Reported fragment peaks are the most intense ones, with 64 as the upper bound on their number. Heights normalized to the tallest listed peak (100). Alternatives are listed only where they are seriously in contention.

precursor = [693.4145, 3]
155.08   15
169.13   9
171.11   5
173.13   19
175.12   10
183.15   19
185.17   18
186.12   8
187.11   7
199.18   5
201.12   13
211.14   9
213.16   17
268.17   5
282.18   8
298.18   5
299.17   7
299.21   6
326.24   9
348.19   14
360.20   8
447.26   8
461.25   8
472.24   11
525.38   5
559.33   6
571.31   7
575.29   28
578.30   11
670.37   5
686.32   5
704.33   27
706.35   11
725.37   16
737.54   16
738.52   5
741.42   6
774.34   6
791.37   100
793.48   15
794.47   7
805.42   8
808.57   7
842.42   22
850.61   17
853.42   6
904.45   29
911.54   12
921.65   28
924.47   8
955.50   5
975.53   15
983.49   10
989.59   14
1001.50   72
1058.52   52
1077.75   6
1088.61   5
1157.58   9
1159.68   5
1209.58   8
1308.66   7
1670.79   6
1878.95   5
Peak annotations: 155.08: int. GP, 171.11: int. AV, 173.13: int. LS-28, 175.12: y1, 183.15: int. PL-28, 185.17: a2, 201.12: int. LS, 211.14: int. PL, 213.16: b2, 268.17: int. GPL, 298.18: int. PLS, 299.21: int. LK[Carbamidomethyl], 326.24: b3, 360.20: y3, 461.25: y4, 525.38: int. LILK[Carbamidomethyl], 575.29: y5, 686.32: y6-18, 704.33: y6, 737.54: b6, 774.34: y7-17, 791.37: y7, 850.61: b7, 904.45: y8, 921.65: b8, 983.49: y9-18, 1001.50: y9, 1058.52: y10, 1077.75: b10, 1157.58: y11
Candidate sequences:
* VLILK[Carbamidomethyl]LLAVGPLSENTGQR: 70%

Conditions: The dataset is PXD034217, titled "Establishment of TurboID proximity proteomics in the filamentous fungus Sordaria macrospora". The sample comes from Sordaria macrospora. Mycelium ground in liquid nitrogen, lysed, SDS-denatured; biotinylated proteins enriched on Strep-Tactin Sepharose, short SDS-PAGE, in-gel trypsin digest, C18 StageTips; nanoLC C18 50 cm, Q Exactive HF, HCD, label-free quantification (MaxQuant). The sample: material: mycelium; medium: Sordaria Westergaard's medium with 50 nM biotin and 40 mg/L arginine; time: 4 days growth; treatment: biotin boost 10 µM, 30 min; extract: biotin affinity purification (Strep-Tactin). Digestion: trypsin. Instrument = Q Exactive HF. Peaks come from MaxQuant's processed lists, in which most multiply charged fragments are given as 1+.